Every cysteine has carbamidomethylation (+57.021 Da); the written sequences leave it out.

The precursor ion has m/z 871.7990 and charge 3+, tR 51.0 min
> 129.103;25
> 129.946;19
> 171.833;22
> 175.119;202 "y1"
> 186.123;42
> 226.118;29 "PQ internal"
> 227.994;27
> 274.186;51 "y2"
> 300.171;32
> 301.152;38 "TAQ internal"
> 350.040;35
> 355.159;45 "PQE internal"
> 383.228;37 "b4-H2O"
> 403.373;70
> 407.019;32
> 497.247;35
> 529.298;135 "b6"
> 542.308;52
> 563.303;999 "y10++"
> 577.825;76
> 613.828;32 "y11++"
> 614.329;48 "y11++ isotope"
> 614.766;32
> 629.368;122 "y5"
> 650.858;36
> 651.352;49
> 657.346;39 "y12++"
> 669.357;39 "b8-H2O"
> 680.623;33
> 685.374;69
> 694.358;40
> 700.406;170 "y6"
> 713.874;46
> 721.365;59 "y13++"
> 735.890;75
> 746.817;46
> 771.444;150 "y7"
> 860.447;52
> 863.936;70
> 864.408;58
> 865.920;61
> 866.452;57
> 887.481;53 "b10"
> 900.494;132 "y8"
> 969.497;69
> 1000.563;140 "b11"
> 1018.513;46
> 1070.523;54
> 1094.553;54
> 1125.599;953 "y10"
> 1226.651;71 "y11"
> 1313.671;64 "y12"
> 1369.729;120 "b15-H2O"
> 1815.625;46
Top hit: LSSLGATGSLITAQSTPQEAANQLVR (0.99)
Calculated monoisotopic mass: 2612.3770 Da
Matched intensity: 72%
Backbone bonds with an ion: 13 of 25
Protein match: Protein NYNRIN (NYNRIN, Q9P2P1)
Location: 261-286
Taxon: Homo sapiens
Precursor neutral mass: 2612.375 Da
Residues whose order the peaks leave open: L1-A6, T7-L10, T12-A13, P17-Q18, N22-L24

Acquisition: The sample comes from Homo sapiens. Protease used: trypsin. MS/MS fragmentation: HCD.